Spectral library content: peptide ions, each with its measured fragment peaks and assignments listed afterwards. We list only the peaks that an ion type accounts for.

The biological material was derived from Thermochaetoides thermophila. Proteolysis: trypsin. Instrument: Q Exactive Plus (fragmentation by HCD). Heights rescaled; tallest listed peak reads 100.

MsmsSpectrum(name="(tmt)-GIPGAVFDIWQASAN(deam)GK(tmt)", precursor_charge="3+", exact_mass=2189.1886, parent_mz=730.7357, data=[
    (120.081,13,"imm(F)"),
    (159.091,45,"imm(W)"),
    (230.170,10,"tag ion"),
    (263.102,10,"internal FD"),
    (315.145,13,"internal WQ"),
    (362.170,7,"internal VFD"),
    (372.280,6,"a2"),
    (376.275,12,"y1"),
    (386.181,4,"internal WQA"),
    (400.275,32,"b2"),
    (433.296,62,"y2"),
    (548.323,64,"y3"),
    (554.348,6,"b4"),
    (587.282,15,"internal PGAVFD"),
    (597.392,4,"a5"),
    (619.360,33,"y4"),
    (625.386,50,"b5"),
    (688.381,4,"y5-H2O"),
    (706.392,52,"y5"),
    (724.455,43,"b6"),
    (759.418,6,"y6-H2O"),
    (777.429,46,"y6"),
    (871.524,9,"b7"),
    (888.462,10,"y7-NH3"),
    (905.488,14,"y7"),
    (986.549,100,"b8"),
    (1071.641,4,"a9"),
    (1091.567,7,"y8"),
    (1099.633,53,"b9"),
    (1285.715,7,"b10")
])
Match confidence: 99%